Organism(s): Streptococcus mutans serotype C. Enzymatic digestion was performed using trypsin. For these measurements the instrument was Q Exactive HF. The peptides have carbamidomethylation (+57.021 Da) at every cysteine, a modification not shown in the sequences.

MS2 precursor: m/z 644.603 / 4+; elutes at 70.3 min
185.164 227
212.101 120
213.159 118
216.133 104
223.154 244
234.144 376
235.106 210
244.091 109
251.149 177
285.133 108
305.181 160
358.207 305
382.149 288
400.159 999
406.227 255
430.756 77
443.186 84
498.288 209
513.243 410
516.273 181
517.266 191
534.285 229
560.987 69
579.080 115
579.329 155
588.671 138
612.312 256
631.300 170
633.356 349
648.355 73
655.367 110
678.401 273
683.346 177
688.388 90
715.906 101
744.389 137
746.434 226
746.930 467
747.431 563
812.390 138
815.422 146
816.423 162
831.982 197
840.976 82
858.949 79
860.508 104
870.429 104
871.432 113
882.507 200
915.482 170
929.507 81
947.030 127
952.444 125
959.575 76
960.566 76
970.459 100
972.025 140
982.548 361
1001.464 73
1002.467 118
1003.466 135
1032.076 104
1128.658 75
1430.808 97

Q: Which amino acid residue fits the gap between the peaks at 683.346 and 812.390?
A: Measured gap 129.044 versus residue mass 129.043: a match to glutamate (E).

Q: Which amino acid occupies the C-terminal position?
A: Lysine, symbol K.

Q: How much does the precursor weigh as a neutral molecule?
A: Applying (m/z − 1.00728) × 4 yields 2574.383 Da.

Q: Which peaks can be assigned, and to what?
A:
| m/z | ion |
|---|---|
| 234.144 | y2 +SK |
| 305.181 | y3 +A |
| 406.227 | y4 +T |
| 534.285 | y5 +Q |
| 633.356 | y6 +V |
| 746.434 | y7 +L |
| 960.566 | y9 +TL |
| 1128.658 | y11 +PA |
| 678.401 | y13^2 +AR |
| 746.930 | y14^2 +H |
| 498.288 | y14^3 |
| 831.982 | y16^2 +GI |
| 882.507 | y17^2 +T |
| 588.671 | y17^3 |
| 947.030 | y18^2 +E |
| 982.548 | y19^2 +A |
| 655.367 | y19^3 |
| 1032.076 | y20^2 +V |
| 688.388 | y20^3 |
| 579.080 | y22^4 +HI |
| 400.159 | b3 +DFH |
| 513.243 | b4 +I |
| 612.312 | b5 +V |
| 683.346 | b6 +A |
| 812.390 | b7 +E |
| 970.459 | b9 +TG |
| 915.482 | b17^2 |
| 972.025 | b18^2 +L |
| 648.355 | b18^3 |
| 216.133 | y2-H2O |
| 516.273 | y5-H2O |
| 382.149 | b3-H2O |
| 952.444 | b9-H2O |
| 235.106 | a2 |
| 185.164 | internal IV-CO |
| 213.159 | internal IV |
| 223.154 | internal HI-CO |
| 251.149 | internal HI |
| 285.133 | internal FH |
| 579.329 | y22^4 iso1 |
| 747.431 | y14^2 iso1 |

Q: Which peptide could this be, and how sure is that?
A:
1. DFHIVAETGIHARPATLLVQTASK (confidence 0.99)